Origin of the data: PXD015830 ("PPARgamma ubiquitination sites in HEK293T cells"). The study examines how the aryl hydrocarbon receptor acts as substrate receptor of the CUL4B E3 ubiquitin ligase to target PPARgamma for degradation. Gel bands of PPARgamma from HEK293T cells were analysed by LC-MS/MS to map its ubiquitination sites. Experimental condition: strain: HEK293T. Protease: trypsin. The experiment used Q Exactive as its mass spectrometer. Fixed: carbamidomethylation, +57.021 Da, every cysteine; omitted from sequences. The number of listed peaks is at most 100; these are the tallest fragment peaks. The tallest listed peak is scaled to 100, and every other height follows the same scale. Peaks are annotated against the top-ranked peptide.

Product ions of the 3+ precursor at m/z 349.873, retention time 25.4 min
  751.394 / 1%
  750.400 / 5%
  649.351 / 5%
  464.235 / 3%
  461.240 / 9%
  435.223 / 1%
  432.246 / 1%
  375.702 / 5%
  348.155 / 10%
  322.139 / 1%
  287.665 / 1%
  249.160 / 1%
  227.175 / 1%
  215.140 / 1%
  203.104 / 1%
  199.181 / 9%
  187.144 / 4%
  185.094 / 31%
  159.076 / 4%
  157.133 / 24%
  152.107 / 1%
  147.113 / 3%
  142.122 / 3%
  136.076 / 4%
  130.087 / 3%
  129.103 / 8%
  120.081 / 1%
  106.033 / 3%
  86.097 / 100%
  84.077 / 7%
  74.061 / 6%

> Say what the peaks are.
y1 +K at 147.113, y1(2+) at 74.061, y4 +TTD at 464.235, y6 +GK at 649.351, y7 +T at 750.400, y7(2+) at 375.702, y8(2+) +L at 432.246, y1-H2O at 129.103, y1-NH3 at 130.087, y5-H2O(2+) at 287.665, a2 at 157.133, int TG at 159.076, int TT-H2O at 185.094, int LT-CO at 187.144, int IL-CO at 199.181, int TT at 203.104, int LT at 215.140, int IL at 227.175, Imm-L/I at 86.097

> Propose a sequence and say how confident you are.
1. AILTGKTTDK	firm, 99%